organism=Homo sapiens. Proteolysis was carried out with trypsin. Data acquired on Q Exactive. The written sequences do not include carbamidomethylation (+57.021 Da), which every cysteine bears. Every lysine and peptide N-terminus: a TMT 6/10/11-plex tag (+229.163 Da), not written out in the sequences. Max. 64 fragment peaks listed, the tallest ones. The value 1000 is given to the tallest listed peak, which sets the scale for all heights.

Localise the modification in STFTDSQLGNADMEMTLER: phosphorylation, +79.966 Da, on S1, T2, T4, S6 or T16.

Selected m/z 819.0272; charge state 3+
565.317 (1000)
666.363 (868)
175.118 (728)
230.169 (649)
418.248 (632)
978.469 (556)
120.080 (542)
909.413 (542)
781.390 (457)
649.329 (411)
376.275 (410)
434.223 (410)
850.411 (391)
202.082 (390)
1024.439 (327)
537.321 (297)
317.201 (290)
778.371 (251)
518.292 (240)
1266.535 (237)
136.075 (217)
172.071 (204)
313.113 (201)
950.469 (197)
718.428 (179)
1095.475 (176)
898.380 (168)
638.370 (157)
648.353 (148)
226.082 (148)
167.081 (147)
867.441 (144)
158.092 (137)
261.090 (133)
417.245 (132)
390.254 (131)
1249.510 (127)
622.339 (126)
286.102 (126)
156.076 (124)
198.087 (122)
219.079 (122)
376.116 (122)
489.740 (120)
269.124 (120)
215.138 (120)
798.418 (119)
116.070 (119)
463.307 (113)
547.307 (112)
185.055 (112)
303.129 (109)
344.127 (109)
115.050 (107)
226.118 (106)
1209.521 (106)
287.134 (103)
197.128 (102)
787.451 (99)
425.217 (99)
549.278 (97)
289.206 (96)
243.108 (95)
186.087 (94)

The modified residue is S6: STFTDS[+79.9663]QLGNADMEMTLER. The observation of b(4) at 666.363 and b(5) at 781.390 is consistent with S6 and inconsistent with T4. Ion evidence (b(2) at 418.248, b(3) at 565.317 and b(4) at 666.363) fits S6, not T2. S6, not S1, is consistent with b(2) at 418.248, b(3) at 565.317 and b(4) at 666.363.

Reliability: high
Peak labels: {"b(3)": 565.317, "b(4)": 666.363, "y(1)": 175.118, "cleaved tag": 230.169, "b(2)": 418.248, "b(7)-H3PO4": 978.469, "imm. F": 120.080, "y(7)": 909.413, "b(5)": 781.390, "y(5)": 649.329, "b(6)-H3PO4": 850.411, "y(8)": 1024.439, "a(3)": 537.321, "b(1)": 317.201, "y(6)": 778.371, "y(4)": 518.292, "y(11)": 1266.535, "GN internal": 172.071, "y(9)": 1095.475, "a(4)": 638.370, "b(4)-H2O": 648.353, "y(1)-NH3": 158.092, "ME internal": 261.090, "y(3)": 417.245, "a(2)": 390.254, "y(11)-NH3": 1249.510, "DME internal": 376.116, "TL internal": 215.138, "b(3)-H2O": 547.307, "y(10)": 1209.521, "y(2)-NH3": 287.134, "TL-H2O internal": 197.128, "a(1)": 289.206, "GNA internal": 243.108, "NA internal": 186.087}